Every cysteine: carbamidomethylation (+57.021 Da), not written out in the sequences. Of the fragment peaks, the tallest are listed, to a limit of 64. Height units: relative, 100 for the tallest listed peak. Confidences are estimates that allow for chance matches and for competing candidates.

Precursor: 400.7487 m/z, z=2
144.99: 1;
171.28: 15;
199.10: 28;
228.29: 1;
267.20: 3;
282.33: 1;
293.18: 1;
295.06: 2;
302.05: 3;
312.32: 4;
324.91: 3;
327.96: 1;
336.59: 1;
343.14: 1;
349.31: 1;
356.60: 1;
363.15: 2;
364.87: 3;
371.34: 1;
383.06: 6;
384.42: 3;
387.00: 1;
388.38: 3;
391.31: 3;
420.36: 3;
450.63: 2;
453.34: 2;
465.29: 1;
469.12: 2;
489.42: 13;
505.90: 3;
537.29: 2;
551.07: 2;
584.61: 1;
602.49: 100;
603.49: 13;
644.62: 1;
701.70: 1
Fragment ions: 489.42 y5, 602.49 y6 +I, 302.05 y6^2, 199.10 b2 +VV, 312.32 b3 +I, 384.42 y4-18, 171.28 a2, 603.49 y6 M+1
Likeliest peptide: VVISAPSK
How sure: toss-up
Not ruled out: VVLAAAQ(+0.98)K - long shot

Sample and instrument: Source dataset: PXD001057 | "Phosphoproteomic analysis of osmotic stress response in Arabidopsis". Material from Arabidopsis thaliana was analysed. Acquisition instrument: LTQ Orbitrap. Low-resolution MS/MS; allow 0.5 m/z on fragment masses.